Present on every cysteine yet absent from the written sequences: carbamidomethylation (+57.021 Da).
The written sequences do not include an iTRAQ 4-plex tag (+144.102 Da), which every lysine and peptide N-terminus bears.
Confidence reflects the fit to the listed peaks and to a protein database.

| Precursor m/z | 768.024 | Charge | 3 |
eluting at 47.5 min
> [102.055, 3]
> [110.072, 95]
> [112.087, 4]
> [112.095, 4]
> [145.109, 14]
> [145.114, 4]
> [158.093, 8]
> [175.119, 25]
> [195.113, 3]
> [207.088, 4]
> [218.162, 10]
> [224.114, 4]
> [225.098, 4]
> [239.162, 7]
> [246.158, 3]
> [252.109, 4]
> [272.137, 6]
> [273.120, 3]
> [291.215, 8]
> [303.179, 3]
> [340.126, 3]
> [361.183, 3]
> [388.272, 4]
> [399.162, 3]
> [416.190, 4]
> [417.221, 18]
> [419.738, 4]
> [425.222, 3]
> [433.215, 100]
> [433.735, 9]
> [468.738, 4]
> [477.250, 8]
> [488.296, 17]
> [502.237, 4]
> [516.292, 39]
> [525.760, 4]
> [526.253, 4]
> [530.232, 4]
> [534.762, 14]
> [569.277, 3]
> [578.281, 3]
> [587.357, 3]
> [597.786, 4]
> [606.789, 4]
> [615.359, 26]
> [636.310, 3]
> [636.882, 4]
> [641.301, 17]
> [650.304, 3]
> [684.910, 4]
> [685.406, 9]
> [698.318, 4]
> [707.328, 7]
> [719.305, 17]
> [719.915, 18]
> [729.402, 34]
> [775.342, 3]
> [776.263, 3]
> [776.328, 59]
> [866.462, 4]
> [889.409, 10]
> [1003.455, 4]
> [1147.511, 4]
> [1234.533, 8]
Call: TNGVVNHSDSGSNIGGGGN(deam)GSNR
How sure: 95%
Mods: deamidation on N19
Share of listed intensity explained: 87%
Backbone bonds with an ion: 16 of 22
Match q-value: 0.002
Peaks accounted for:
- Imm-H, 110.072
- Imm-R-NH3, 112.087
- tag ion, 145.109
- y1-NH3, 158.093
- y1, 175.119
- HS-H2O internal, 207.088
- a1, 218.162
- NH-CO internal, 224.114
- HS internal, 225.098
- b1, 246.158
- NH internal, 252.109
- y2-NH3, 272.137
- HSD internal, 340.126
- y4-NH3, 416.190
- b3, 417.221
- b7-NH3++, 425.222
- y4, 433.215
- b7++, 433.735
- b8-NH3++, 468.738
- b8++, 477.250
- a4, 488.296
- y11++, 502.237
- b4, 516.292
- b9-H2O++, 525.760
- b9-NH3++, 526.253
- y5-H2O, 530.232
- b9++, 534.762
- b10-H2O++, 569.277
- b10++, 578.281
- b11-H2O++, 597.786
- b11++, 606.789
- b5, 615.359
- b12-H2O++, 641.301
- b12++, 650.304
- b13-H2O++, 698.318
- b13++, 707.328
- y8, 719.305
- b6, 729.402
- y9, 776.328
- b7, 866.462
- y10, 889.409
- y11, 1003.455
- y13, 1147.511
- y14, 1234.533

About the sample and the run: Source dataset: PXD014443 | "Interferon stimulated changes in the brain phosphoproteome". The sample originates from Mus musculus. Experimental condition: material: primary astrocytes; extract: singly phosphorylated peptides; fraction: 2. Digestion protease: trypsin. Acquisition was done on Q Exactive.